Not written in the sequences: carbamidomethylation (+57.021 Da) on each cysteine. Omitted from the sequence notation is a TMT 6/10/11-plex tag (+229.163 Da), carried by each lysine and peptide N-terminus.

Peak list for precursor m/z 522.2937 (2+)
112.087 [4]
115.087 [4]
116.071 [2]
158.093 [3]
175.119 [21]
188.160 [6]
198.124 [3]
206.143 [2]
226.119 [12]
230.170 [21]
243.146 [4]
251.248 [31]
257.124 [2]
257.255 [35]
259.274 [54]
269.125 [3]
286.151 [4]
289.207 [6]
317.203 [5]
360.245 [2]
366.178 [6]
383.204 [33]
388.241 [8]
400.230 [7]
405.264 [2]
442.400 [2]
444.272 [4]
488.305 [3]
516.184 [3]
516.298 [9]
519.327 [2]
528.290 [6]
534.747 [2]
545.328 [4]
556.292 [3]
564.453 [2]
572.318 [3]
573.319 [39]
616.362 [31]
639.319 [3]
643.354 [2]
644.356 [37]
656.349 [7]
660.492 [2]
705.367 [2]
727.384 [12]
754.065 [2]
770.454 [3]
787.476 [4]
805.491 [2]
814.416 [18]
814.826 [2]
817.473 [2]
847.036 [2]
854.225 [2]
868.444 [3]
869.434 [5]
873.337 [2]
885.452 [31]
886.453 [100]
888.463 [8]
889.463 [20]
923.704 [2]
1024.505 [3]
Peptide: SAQGAPQR - very high, 99%
PTMs: only the fixed ones
Formula: C40[13C]4H75N14[15N]O14
Calculated mass: 1042.5722 Da
Cleavages seen: 6 of 7
Source protein: Citrate transport protein (MGAL_10B017470, A0A8B6GQ82)
Location: 22-29
Cleavage: one end was not made by the enzyme
Order taken from the database: P6-Q7
Peak labels: 573.319 is b4, 644.356 is b5, 383.204 is y3-NH3, 616.362 is a5, 230.170 is tag ion, 175.119 is y1, 727.384 is y7, 226.119 is int. GAP, 516.298 is b3, 388.241 is b2, 656.349 is y6, 400.230 is y3, 528.290 is y5, 289.207 is a1, 317.203 is b1, 112.087 is immonium R-NH3, 286.151 is y2-NH3, 545.328 is a4, 158.093 is y1-NH3, 556.292 is b4-NH3, 639.319 is y6-NH3, 488.305 is a3, 257.124 is int. AQG, 360.245 is a2

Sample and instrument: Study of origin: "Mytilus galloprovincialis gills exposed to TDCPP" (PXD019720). The sample material stems from Mytilus galloprovincialis. Gill proteins extracted in urea/thiourea/CHAPS, pooled (4 gills), acetone-precipitated, reduced, alkylated, trypsin-digested, TMT6plex-labelled, high-pH reversed-phase fractionated (8 fractions); nanoLC-MS/MS on an LTQ Orbitrap Elite. Conditions of this sample: run type: fraction series; material: gills; mixed conditions: control, solvent control (acetone) and TDCPP 10 µg/L at 7 and 28 days; extract: high pH reversed-phase peptide fraction; fraction: fraction 2. Proteins were subjected to digestion with trypsin. Note that the instrument was LTQ Orbitrap Elite.